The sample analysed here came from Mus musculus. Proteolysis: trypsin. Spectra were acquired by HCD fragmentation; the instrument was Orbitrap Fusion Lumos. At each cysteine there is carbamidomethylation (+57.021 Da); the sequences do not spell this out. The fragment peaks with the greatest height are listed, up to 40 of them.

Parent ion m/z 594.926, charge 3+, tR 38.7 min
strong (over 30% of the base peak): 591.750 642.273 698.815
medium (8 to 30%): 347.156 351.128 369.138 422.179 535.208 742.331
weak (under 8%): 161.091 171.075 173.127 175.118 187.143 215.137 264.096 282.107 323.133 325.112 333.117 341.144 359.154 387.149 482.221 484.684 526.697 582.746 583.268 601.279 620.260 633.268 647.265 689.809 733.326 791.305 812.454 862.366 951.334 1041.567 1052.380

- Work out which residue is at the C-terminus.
  The residue is arginine (R).

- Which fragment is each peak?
  171.075 = a_2+, 175.118 = y_1+, 187.143 = int(LT-CO), 215.137 = int(LT), 282.107 = b_3-H2O+, 347.156 = y_5++, 359.154 = a_4+, 369.138 = b_4-H2O+, 387.149 = b_4+, 422.179 = y_3+, 482.221 = b_5-H2O+, 484.684 = y_7++, 526.697 = y_8-NH3++, 535.208 = y_8++, 582.746 = y_9-H2O++, 583.268 = b_6-H2O+, 591.750 = y_9++, 601.279 = b_6+, 633.268 = y_10-H2O++, 642.273 = y_10++, 689.809 = y_11-H2O++, 698.815 = y_11++, 733.326 = y_12-H2O++, 742.331 = y_12++, 791.305 = y_6-NH3+, 951.334 = y_7-NH3+, 1052.380 = y_8-NH3+

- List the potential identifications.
  1. [Gln->pyro-Glu]-QSTSLTLTCDRDCSR, 99%

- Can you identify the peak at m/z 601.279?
  Assignment for m/z 601.279: b_6+, i.e. the first 6 residues (QSTSLT), charge 1+.

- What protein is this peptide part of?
  Neutrophilic granule protein (Ngp, O08692), residues 107 to 121.